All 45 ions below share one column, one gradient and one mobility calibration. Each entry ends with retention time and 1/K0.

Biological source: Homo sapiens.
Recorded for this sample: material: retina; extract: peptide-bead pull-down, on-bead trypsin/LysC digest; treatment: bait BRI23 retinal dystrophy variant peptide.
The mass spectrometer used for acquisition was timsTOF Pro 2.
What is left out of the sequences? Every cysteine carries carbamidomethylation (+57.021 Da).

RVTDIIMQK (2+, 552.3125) RT 16.2 min; 1/K0 = 0.890
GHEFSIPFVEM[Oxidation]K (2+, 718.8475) RT 34.9 min; 1/K0 = 0.995
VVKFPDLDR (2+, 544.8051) RT 22.7 min; 1/K0 = 0.894
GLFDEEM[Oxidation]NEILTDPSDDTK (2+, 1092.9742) RT 40.1 min; 1/K0 = 1.215
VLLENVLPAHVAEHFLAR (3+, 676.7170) RT 38.3 min; 1/K0 = 0.960
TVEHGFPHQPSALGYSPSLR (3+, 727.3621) RT 22.9 min; 1/K0 = 0.917
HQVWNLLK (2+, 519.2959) RT 24.5 min; 1/K0 = 0.879
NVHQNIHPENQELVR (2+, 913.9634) RT 10.7 min; 1/K0 = 1.139
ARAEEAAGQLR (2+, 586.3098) RT 7.3 min; 1/K0 = 0.906
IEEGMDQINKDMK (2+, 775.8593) RT 15.8 min; 1/K0 = 1.087
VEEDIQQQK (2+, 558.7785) RT 19.2 min; 1/K0 = 0.903
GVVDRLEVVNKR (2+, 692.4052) RT 16.4 min; 1/K0 = 1.022
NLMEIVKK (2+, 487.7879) RT 18.6 min; 1/K0 = 0.841
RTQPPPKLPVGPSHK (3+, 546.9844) RT 10.4 min; 1/K0 = 0.878
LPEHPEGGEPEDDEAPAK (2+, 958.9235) RT 10.2 min; 1/K0 = 1.102
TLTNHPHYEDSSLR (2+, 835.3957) RT 10.0 min; 1/K0 = 1.099
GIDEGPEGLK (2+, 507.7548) RT 13.7 min; 1/K0 = 0.841
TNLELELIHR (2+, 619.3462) RT 28.5 min; 1/K0 = 0.954
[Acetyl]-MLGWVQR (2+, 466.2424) RT 38.5 min; 1/K0 = 0.823
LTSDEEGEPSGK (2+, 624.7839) RT 6.1 min; 1/K0 = 0.884
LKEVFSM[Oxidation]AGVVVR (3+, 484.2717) RT 31.6 min; 1/K0 = 0.810
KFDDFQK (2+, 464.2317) RT 10.4 min; 1/K0 = 0.818
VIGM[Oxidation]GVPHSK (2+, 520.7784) RT 12.6 min; 1/K0 = 0.886
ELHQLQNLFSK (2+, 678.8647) RT 28.2 min; 1/K0 = 1.007
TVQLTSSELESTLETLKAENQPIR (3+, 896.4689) RT 40.4 min; 1/K0 = 1.117
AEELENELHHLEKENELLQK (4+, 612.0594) RT 31.7 min; 1/K0 = 0.872
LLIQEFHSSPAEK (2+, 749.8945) RT 22.4 min; 1/K0 = 1.071
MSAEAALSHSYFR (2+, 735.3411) RT 25.3 min; 1/K0 = 1.087
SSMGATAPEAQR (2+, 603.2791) RT 8.1 min; 1/K0 = 0.924
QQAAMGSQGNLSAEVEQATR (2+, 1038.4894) RT 24.9 min; 1/K0 = 1.190
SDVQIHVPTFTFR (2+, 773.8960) RT 34.2 min; 1/K0 = 1.060
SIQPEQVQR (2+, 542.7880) RT 9.6 min; 1/K0 = 0.868
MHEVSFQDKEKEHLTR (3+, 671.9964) RT 10.2 min; 1/K0 = 0.920
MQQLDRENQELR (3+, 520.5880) RT 11.4 min; 1/K0 = 0.817
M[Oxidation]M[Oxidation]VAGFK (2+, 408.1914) RT 19.7 min; 1/K0 = 0.750
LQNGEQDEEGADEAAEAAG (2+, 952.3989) RT 13.2 min; 1/K0 = 1.097
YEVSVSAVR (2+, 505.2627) RT 17.3 min; 1/K0 = 0.845
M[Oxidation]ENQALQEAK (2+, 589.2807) RT 9.5 min; 1/K0 = 0.926
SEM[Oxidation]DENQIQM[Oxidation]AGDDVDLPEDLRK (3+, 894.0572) RT 31.0 min; 1/K0 = 0.991
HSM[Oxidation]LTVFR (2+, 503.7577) RT 21.7 min; 1/K0 = 0.871
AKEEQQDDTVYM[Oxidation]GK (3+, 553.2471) RT 10.0 min; 1/K0 = 0.817
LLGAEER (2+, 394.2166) RT 9.7 min; 1/K0 = 0.771
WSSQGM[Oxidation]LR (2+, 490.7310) RT 18.1 min; 1/K0 = 0.816
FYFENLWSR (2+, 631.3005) RT 39.1 min; 1/K0 = 0.958
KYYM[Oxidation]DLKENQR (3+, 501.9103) RT 12.2 min; 1/K0 = 0.790